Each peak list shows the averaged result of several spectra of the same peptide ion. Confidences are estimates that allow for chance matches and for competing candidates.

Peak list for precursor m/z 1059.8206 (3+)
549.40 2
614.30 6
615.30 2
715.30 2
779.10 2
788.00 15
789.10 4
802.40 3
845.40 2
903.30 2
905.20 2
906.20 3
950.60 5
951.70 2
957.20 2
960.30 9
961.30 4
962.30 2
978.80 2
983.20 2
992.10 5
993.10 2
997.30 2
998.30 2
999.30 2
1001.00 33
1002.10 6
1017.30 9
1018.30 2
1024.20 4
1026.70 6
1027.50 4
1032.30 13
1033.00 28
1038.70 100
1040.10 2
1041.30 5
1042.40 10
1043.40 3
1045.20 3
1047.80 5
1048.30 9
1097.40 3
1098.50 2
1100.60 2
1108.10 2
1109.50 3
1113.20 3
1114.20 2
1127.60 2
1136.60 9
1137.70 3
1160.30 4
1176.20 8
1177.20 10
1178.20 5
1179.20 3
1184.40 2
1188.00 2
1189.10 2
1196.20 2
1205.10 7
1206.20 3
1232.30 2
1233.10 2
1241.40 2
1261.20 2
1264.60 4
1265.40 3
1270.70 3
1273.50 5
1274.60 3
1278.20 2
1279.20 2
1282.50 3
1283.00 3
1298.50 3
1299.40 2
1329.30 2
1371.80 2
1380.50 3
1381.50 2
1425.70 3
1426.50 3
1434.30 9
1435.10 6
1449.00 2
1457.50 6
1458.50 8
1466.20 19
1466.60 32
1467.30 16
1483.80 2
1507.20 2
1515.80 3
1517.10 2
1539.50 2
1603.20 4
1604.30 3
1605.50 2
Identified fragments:
  614.30 y6
  715.30 y7
  903.30 y9
  960.30 y10
  1097.40 y11
  1184.40 y12
  1298.50 y13
  788.00 y15++
  845.40 y16++
  1001.00 y19++
  1136.60 y22++
  1205.10 y23++
  1270.70 y24++
  906.20 b7
  1177.20 b10
  1109.50 b19++
  1282.50 b23++
  1380.50 b25++
  1466.60 b27++
  1160.30 b10-NH3
  1032.30 b18-NH3++ or b18-H2O++
  615.30 y6 isotope
  961.30 y10 isotope
  1098.50 y11 isotope
  1178.20 b10 isotope
  1299.40 y13 isotope
Match: C[Carbamidomethyl]M[Oxidation]KMAMHGVDTPIDYLNSHGTSTPVGDVK [tentative, 60%]; or C[Carbamidomethyl]MKM[Oxidation]AMHGVDTPIDYLNSHGTSTPVGDVK [doubtful, 30%]; or C[Carbamidomethyl]MKMAM[Oxidation]HGVDTPIDYLNSHGTSTPVGDVK [doubtful, 5%]
The fragments leave the site open.
Protein: 3-oxoacyl-[acyl-carrier-protein] synthase 1 (fabB, P0A953); Location: 280-308; Taxon: Escherichia coli

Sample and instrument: The sample originates from Escherichia coli. Fragmentation used: CID. The fragment scans are low resolution (about ±0.5 m/z).